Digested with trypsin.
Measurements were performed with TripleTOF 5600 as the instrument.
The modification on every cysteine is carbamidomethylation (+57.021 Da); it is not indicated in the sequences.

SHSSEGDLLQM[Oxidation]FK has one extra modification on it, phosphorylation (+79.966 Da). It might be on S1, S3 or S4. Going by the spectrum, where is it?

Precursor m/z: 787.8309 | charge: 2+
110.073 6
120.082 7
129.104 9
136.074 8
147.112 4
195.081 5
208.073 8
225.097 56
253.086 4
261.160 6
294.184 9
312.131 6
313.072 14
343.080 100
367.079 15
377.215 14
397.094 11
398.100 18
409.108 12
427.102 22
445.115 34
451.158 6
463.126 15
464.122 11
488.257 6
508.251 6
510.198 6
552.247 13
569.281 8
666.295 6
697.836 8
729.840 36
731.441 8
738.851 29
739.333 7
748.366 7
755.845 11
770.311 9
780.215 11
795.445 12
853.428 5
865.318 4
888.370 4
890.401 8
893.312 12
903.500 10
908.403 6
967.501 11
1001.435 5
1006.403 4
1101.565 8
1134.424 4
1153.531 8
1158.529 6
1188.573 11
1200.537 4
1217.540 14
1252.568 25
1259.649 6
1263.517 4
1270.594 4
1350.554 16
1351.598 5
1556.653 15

Evidence: b3 at 312.131 and y10 at 1263.517. Fits S4. Does not fit S3. With the modification on S4 there is a fit to b2 at 225.097, b3 at 312.131 and y11 at 1350.554; with it on S1 there is not. The modification sits at S4, so the peptide is SHSS[Phospho]EGDLLQM[Oxidation]FK.

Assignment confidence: probable, 95%
What each peak is: 147.112 (y1), 294.184 (y2), 569.281 (y4), 795.445 (y6), 967.501 (y8), 1263.517 (y10), 1350.554 (y11), 225.097 (b2), 312.131 (b3), 780.215 (b7), 893.312 (b8), 1006.403 (b9), 129.104 (y1-H2O), 552.247 (y4-NH3), 731.441 (y6-CH4SO), 903.500 (y8-CH4SO), 1252.568 (y11-H3PO4), 510.198 (b5-H3PO4), 908.403 (b9-H3PO4), 738.851 (parent-H3PO4++), 110.073 (imm H), 120.082 (imm F)